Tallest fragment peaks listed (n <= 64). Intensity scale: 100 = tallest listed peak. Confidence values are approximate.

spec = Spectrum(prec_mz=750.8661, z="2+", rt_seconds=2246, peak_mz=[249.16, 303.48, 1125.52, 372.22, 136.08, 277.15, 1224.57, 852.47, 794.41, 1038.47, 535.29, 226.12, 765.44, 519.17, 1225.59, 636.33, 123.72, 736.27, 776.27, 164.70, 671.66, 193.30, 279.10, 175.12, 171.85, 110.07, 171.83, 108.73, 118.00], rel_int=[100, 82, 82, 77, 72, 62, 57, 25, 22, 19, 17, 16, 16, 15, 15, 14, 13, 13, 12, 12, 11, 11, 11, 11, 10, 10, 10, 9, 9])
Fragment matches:
mz,ion
249.16,a2
1125.52,y10
372.22,y3
136.08,Y immonium
277.15,b2
1224.57,y11
794.41,y7
1038.47,y9
535.29,y4
226.12,PQ internal
636.33,y5
Top candidate: YLVSDESATYPQK
Posterior probability: 0.99
Other candidates: n/a
PTMs: none
Calculated mass: 1499.7144 Da
Intensity explained: 65%
Backbone bonds with an ion: 7 of 12
Protein match: Protein Bride of doubletime (Bdbt, Q9VDE4)
Protein's organism: Drosophila melanogaster
Neutral mass: 1499.718 Da
Stretches of unproven order: Y1-L2, D5-E6, S7-A8, P11-K13

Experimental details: Sampled organism(s): Drosophila melanogaster. The study examines how synthetic foldamers that mimic double-stranded DNA affect the chromatin-bound proteome, with a focus on interference with the origin recognition complex. Drosophila cells were grown with 10 µM foldamer or without foldamer for 48 h, then separated into subcellular fractions for proteomic comparison. Conditions of this sample: material: cultured cells; medium: Schneider's Drosophila medium; time: 48 h. enzyme=trypsin. Instrument = Q Exactive HF; fragmentation = HCD.